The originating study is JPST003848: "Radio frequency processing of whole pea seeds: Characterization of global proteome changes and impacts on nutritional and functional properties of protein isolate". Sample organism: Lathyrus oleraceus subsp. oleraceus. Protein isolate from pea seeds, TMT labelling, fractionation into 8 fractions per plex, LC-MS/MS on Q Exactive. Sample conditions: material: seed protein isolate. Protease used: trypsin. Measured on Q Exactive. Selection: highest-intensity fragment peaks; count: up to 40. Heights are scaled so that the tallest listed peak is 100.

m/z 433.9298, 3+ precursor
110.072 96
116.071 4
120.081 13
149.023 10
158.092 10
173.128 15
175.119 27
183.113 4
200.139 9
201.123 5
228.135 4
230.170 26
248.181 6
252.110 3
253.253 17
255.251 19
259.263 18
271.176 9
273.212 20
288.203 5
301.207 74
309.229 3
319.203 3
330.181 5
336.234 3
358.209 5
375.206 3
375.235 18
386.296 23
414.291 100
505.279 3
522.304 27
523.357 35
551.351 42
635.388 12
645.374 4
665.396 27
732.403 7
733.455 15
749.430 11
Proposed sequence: [TMT6plex]-ALHNLFSIR (prob. 0.99)
Elemental formula: C57[13C]4H99N16[15N]O14; Mass error: +1.1 ppm; Intensity explained: 86%; Bond coverage: 8 of 8; Neutral mass: 1298.768 Da
Annotation:
ion	m/z
y1	175.119
y2	288.203
y3	375.235
y4	522.304
y5	635.388
y6	749.430
b1	301.207
b2	414.291
b3	551.351
b4	665.396
y1-17	158.092
y2-17	271.176
y3-17	358.209
y4-17	505.279
y6-17	732.403
a1	273.212
a2	386.296
a3	523.357
int(SI-28)	173.128
int(SI-18)	183.113
int(NL-28)	200.139
int(SI)	201.123
int(NL)	228.135
int(HN)	252.110
int(NLF)	375.206
imm(H)	110.072
imm(F)	120.081
tag ion	230.170